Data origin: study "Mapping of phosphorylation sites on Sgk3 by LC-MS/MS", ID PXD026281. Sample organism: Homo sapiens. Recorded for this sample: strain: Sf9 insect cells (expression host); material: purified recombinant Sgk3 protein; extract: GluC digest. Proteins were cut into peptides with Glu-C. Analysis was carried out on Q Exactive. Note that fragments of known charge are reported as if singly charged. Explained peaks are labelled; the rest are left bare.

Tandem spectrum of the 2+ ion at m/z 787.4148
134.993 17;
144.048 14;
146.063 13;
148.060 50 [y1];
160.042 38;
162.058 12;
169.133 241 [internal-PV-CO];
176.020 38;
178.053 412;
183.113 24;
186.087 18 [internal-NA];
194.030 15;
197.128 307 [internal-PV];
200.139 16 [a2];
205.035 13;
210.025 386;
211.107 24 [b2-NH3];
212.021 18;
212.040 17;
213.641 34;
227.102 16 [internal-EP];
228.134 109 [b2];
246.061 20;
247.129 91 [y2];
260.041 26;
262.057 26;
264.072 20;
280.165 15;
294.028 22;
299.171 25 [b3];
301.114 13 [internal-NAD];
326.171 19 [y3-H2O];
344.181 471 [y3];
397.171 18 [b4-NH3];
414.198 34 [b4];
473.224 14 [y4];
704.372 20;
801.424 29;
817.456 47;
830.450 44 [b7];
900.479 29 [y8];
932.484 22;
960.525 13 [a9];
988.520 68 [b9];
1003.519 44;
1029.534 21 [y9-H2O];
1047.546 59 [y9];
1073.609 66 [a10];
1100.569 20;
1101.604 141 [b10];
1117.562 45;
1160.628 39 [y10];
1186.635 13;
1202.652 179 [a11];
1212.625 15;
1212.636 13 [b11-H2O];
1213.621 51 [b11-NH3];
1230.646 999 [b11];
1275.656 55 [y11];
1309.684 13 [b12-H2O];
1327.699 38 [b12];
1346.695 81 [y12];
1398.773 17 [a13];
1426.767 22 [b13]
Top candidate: LNADLFRGTLEPVE
Assignment confidence: 0.99
Modified residues: none; Molecular formula: C70H112N18O23; Intensity explained: 70%; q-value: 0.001; Precursor neutral mass: 1572.815 Da; Order not shown by the fragments: L1-N2, G8-T9